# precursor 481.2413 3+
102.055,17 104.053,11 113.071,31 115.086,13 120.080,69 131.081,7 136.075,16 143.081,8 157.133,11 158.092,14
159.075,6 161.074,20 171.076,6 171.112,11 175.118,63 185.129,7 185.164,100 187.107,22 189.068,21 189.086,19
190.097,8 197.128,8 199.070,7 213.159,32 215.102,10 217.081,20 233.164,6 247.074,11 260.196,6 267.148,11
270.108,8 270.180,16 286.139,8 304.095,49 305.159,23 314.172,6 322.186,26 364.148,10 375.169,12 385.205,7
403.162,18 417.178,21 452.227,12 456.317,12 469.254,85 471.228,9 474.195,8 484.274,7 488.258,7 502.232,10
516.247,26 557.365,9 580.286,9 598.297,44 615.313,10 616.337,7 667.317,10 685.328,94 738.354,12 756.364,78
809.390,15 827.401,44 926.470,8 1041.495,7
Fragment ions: 175.118 = y1 | 322.186 = y2 | 469.254 = y3 | 598.297 = y4 | 685.328 = y5 | 756.364 = y6 | 827.401 = y7 | 926.470 = y8 | 1041.495 = y9 | 213.159 = b2 | 270.180 = b3 | 516.247 = b5 | 615.313 = b6 | 158.092 = y1-NH3 | 305.159 = y2-NH3 | 452.227 = y3-NH3 | 580.286 = y4-H2O | 667.317 = y5-H2O | 738.354 = y6-H2O | 809.390 = y7-H2O | 185.164 = a2 | 115.086 = internal AA-CO | 131.081 = internal AS-CO | 143.081 = internal AA | 159.075 = internal AS | 161.074 = internal GM-CO | 171.112 = internal IG | 187.107 = internal DV-CO | 189.068 = internal GM | 189.086 = internal SE-CO | 199.070 = internal SE-H2O | 215.102 = internal DV | 217.081 = internal SE | 247.074 = internal MD | 286.139 = internal DVA | 304.095 = internal GMD | 364.148 = internal SEF | 403.162 = internal GMDV | 417.178 = internal IGMD | 102.055 = imm(E) | 104.053 = imm(M) | 120.080 = imm(F)
Proposed peptides:
* VIGMDVAASEFFR [99%]
Elemental formula: C65H100N16O19S
Calculated mass: 1440.7071 Da
Precursor mass error: -3.5 ppm
Share of listed intensity explained: 84%
Observed mass: 1440.702 Da

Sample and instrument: Sample organism: Homo sapiens. The sample: run type: fraction series; strain: HCCLM3; material: cells; health: hepatocellular carcinoma; method: Q Exactive, data-dependent LC-MS/MS. Fragmentation: HCD.